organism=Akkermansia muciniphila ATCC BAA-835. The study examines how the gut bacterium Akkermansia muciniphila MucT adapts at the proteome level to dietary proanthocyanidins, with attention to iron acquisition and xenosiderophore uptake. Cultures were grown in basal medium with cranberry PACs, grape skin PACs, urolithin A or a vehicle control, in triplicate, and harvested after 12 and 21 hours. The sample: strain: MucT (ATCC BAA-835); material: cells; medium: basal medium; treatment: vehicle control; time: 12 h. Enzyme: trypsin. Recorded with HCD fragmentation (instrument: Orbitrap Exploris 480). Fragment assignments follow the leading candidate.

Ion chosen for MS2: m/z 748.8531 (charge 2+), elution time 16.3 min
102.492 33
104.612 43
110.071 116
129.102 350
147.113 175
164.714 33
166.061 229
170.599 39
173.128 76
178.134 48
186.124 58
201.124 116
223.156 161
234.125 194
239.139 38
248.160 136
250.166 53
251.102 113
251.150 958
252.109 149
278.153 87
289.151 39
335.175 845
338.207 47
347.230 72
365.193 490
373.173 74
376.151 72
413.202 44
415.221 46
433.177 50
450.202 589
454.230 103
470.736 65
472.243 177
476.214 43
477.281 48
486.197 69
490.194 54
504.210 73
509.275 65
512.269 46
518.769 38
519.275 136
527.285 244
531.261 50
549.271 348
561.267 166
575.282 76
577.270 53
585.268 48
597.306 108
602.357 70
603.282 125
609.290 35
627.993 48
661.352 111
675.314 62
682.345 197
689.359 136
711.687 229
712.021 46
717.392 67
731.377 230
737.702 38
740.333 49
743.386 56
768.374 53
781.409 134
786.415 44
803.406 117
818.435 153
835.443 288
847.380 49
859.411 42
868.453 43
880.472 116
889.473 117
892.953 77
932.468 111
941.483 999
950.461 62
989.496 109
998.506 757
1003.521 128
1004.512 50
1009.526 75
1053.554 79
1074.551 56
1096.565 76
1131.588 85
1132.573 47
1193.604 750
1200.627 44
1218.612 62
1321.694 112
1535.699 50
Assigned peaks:
a2 251.102
y5 602.357
y13-H2O 2+ 682.345
y6 717.392
p-NH3 2+ 740.333
y7 818.435
y8 889.473
y9 1003.521
y10 1074.551
y11 1131.588
y12 1218.612
Matches:
  DYSGANATDTVVQR: 0.90
Formula: C61H97N19O25; Calculated monoisotopic mass: 1495.6903 Da; Precursor mass error: +0.9 ppm; Matched intensity: 8%; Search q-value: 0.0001; Protein match: TonB-dependent receptor (Amuc_0336, B2UMW9); Residues: 450-463; Precursor neutral mass: 1495.692 Da; Order taken from the database: D1-Y2, T10-R14
Probable co-eluting peptide: LHNPDYGKKPSEVVYGDVTK, charge 3, m/z 749.39; its peaks: y1 147.113, y2 248.160, b2 251.150, y3 347.230, b3 365.193, y5 519.275, b5 577.270, y7 781.409, y9 1009.526, b9 1053.554, y11 1193.604, y12 1321.694